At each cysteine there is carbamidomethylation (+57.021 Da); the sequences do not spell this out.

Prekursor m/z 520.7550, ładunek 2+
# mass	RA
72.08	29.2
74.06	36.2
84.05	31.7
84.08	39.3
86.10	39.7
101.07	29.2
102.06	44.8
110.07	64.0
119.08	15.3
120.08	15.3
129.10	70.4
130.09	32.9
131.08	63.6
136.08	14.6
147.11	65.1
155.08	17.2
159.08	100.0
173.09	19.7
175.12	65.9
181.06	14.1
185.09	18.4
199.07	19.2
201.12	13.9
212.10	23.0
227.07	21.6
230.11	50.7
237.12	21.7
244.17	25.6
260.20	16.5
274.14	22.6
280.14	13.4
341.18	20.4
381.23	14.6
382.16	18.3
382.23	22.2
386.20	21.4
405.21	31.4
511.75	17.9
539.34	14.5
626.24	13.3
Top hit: QDEEAAHIK
Est. probability: 90%
Error: +1.9 ppm
Matched intensity: 43%
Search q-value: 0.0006
Organism: Caenorhabditis elegans
Neutral mass: 1039.495 Da
Order not fixed by the main ion series: Q1-E4, A5-H7
Peak annotations:
84.05 imm(E-H2O)
84.08 imm(K-NH3)
86.10 imm(L/I)
101.07 a_1
102.06 imm(E)
110.07 imm(H)
129.10 y_1-H2O
130.09 y_1-NH3
147.11 y_1
227.07 b_2-NH3
260.20 y_2
280.14 internal AAH
382.16 b_7-H2O++
511.75 p-H2O++
539.34 y_5
626.24 b_6-H2O

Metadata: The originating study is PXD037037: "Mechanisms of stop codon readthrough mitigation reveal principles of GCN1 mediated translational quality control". The study's record names Caenorhabditis elegans and Homo sapiens. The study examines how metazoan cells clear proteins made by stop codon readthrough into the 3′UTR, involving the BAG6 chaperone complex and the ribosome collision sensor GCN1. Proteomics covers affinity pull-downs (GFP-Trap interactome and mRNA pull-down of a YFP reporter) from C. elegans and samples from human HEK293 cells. The proteins had been digested by trypsin. Precursors were fragmented using HCD; instrument: Q Exactive HF.